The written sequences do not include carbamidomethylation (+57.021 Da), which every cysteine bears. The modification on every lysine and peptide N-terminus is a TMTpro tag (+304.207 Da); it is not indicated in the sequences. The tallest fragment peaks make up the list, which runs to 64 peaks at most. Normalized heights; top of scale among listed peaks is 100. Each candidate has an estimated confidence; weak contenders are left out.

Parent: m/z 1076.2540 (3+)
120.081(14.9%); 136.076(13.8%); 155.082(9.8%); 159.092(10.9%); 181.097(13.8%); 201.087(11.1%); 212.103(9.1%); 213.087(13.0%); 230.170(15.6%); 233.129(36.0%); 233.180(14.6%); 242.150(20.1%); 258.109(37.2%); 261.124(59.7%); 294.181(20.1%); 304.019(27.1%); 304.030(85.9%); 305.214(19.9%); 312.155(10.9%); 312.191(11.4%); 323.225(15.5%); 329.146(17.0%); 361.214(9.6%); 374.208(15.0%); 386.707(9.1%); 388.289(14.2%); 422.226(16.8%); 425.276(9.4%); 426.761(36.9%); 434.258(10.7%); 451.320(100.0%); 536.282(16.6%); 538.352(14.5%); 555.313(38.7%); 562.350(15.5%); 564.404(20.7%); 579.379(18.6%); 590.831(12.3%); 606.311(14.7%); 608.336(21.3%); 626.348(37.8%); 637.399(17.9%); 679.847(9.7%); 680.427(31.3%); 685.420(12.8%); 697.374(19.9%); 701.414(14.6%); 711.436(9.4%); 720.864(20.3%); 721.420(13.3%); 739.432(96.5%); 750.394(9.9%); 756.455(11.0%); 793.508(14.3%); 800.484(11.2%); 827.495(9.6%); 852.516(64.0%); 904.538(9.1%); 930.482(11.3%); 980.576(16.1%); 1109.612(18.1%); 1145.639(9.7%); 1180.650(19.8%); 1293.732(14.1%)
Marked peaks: imm F 120.081; intact tag 305.214; internal PDV 312.155; b4++ 386.707; b5++ 422.226; y1+ 451.320; b7++ 536.282; y2+ 538.352; b9-H2O++ 606.311; y3+ 685.420; b11-H2O++ 720.864; y4-NH3+ 739.432; y4+ 756.455; y5+ 827.495
Candidate: GIHCAIDASQTPDVVFASILAAFSK [90%]
PTMs: only the fixed ones
Calculated mass: 3225.7353 Da
Intensity explained: 27%
Bond coverage: 8 of 24
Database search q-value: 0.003
Source protein: Adenylate kinase 2, mitochondrial (Ak2, P29410)
Species: Rattus norvegicus
Observed mass: 3225.740 Da

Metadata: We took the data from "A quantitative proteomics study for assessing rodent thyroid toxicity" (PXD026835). The sample is from Rattus norvegicus. Male Wistar rats were fed the direct thyroid toxicant propylthiouracil or the indirect toxicant phenytoin at two doses for 2 or 4 weeks, or 4 weeks plus 2 weeks recovery, with vehicle-diet controls, to study thyroid toxicity by multi-omics. Liver and thyroid proteomes were measured in TMTpro 16-plex mixes, each combining treatment groups, controls and a pooled reference. The runs here are the two fractions of one liver TMT mix. Sample details: strain: Wistar (RjHan:WI), male; material: liver; fraction: 1. Cleaved with trypsin. Fragmentation by HCD; spectra measured on Q Exactive HF.